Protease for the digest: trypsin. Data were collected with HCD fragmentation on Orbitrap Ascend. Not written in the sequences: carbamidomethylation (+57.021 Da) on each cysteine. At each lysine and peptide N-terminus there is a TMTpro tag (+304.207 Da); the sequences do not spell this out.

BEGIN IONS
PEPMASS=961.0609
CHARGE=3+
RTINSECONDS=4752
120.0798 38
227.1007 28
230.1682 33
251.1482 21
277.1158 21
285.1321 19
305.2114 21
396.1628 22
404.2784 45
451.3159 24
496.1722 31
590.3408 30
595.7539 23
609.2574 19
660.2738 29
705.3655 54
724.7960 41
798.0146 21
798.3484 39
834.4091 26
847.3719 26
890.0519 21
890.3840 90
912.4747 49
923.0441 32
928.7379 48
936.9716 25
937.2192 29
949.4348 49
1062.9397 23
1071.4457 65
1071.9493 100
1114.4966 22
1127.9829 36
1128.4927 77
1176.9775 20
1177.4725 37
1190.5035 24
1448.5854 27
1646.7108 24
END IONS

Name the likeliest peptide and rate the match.
1. VGEDEDGS[+79.9663]DEEVVHNEDIHFEP (near certain, 99%)

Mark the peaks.
mz,ion
1071.9493,b17-H3PO4++ 13C
1128.4927,b18-H3PO4++ 13C
1071.4457,b17-H3PO4++
705.3655,b4+
949.4348,b6+
404.2784,b1+
120.0798,imm. F
1177.4725,b18++ 13C
1127.9829,b18-H3PO4++
496.1722,internal HNED
590.3408,b3+
227.1007,y2-H2O+
1448.5854,b11-H3PO4+
834.4091,b5+
1646.7108,b13-H3PO4+
1190.5035,b9-H3PO4+
305.2114,cleaved tag
1176.9775,b18++

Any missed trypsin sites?
There are none.

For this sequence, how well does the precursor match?
Error -11.3 ppm vs. calculated m/z 961.0718.

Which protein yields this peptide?
E3 SUMO-protein ligase RanBP2 (RANBP2, P49792, Homo sapiens), residues 2893 to 2914; the same sequence is also encoded elsewhere (other genes: 1).